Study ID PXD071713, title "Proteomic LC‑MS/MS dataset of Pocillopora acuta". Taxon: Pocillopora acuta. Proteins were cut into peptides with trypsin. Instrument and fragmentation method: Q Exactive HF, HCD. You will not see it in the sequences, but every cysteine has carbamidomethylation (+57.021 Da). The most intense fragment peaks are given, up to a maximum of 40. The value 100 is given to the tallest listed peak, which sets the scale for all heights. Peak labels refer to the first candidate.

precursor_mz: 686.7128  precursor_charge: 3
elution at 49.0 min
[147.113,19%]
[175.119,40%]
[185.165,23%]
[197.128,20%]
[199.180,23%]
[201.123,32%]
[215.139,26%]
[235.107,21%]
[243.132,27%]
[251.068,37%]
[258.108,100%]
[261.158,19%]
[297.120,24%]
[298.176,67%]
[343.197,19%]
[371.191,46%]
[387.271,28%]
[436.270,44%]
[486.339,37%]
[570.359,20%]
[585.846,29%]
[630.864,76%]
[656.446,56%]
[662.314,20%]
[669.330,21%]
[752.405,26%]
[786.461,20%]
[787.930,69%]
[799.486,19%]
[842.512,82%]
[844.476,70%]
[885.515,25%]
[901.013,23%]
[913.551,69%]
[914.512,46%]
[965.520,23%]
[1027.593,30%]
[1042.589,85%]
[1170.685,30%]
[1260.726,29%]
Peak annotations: {"y1": 175.119, "int EL-CO": 215.139, "int EL": 243.132, "b3": 258.108, "a4": 343.197, "b4": 371.191, "y3": 387.271, "y4": 486.339, "y11(2+)": 585.846, "y6": 656.446, "y14(2+)": 752.405, "y15(2+)": 787.930, "y8": 842.512, "y16(2+)": 844.476, "y17(2+)": 901.013, "y9": 913.551, "y10": 1042.589, "y11": 1170.685}
Likeliest peptide: GAELLADAFKEAGEGLVVLR
Reliability: secure, 99%
Next best: none close
PTMs: none
Calculated mass: 2057.1157 Da
Precursor error: +0.4 ppm
Explained intensity: 57%
Bonds covered: 12 of 19
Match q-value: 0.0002
From protein: Prohibitin (pdam_00011584, A0A3M6THV7)
Position in protein: 220-239
Precursor neutral mass: 2057.117 Da